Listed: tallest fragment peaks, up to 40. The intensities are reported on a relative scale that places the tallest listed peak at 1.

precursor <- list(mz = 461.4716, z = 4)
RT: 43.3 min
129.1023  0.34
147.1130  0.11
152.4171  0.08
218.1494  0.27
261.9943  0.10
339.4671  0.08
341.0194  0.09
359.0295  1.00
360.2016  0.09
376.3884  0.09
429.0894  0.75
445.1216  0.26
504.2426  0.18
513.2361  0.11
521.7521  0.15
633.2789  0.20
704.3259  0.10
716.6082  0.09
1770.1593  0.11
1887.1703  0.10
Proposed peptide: GKADAGKDANNPAENGDAK
Match probability: 90%
Formula: C73H119N25O31
Monoisotopic mass: 1841.8504 Da
Mass error: +3.7 ppm
Explained intensity: 34%
Cleavages seen: 6 of 18
Species: Mus musculus
Neutral mass: 1841.857 Da
Order not fixed by the main ion series: G1-N11, N15-D17
Fragment matches: 129.1023 -> y1-H2O; 218.1494 -> y2; 633.2789 -> y6; 504.2426 -> y5; 521.7521 -> b11^2+; 147.1130 -> y1; 513.2361 -> b11-NH3^2+; 704.3259 -> y7

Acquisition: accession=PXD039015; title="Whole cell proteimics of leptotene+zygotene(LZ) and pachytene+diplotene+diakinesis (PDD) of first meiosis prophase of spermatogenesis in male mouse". The sample was obtained from Mus musculus. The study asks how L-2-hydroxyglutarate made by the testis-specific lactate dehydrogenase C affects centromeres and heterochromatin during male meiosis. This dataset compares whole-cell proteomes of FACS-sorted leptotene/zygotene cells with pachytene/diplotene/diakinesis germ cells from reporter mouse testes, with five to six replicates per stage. Peptides were produced with trypsin as the protease. Data were collected with HCD fragmentation on Q Exactive Plus.